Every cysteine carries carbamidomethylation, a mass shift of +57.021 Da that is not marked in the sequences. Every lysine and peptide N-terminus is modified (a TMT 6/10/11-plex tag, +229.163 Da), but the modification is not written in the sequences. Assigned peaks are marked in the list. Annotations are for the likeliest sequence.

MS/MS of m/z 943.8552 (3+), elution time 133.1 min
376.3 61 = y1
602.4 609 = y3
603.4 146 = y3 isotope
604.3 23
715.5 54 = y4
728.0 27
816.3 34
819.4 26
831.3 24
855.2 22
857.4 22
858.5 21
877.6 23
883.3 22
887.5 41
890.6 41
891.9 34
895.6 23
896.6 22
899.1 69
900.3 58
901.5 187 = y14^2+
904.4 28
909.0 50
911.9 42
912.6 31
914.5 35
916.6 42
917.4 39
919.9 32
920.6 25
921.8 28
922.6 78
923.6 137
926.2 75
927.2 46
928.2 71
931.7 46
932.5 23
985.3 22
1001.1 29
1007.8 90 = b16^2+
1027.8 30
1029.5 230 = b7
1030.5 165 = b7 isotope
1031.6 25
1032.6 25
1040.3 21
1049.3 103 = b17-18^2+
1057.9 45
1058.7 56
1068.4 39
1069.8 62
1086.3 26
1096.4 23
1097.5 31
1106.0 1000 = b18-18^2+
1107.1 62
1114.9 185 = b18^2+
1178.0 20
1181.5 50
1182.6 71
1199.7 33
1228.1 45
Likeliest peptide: ITLTEIEPPLM[Oxidation]TATQETIPEK, 90%
Modified residues: oxidation on M11 | Error: -2.2 ppm | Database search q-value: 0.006 | Observed mass: 2828.544 Da | Order not shown by the fragments: I1-E7, P8-E16, P19-E20

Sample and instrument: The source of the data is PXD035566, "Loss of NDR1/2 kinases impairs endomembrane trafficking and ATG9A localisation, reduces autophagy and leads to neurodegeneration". The sample derives from Mus musculus. Sample details: strain: C57BL/6J background; material: hippocampus; time: postnatal day 20; extract: total proteome (phospho-enrichment flow-through), high-pH reversed-phase fraction; tmt mix: 5 control and 5 Ndr1/2 double knockout hippocampi; fraction: high-pH fraction 4. The proteins were cleaved with trypsin. Instrument used: Orbitrap Eclipse. Fragmentation used: CID. The fragment scans are low resolution (about ±0.5 m/z).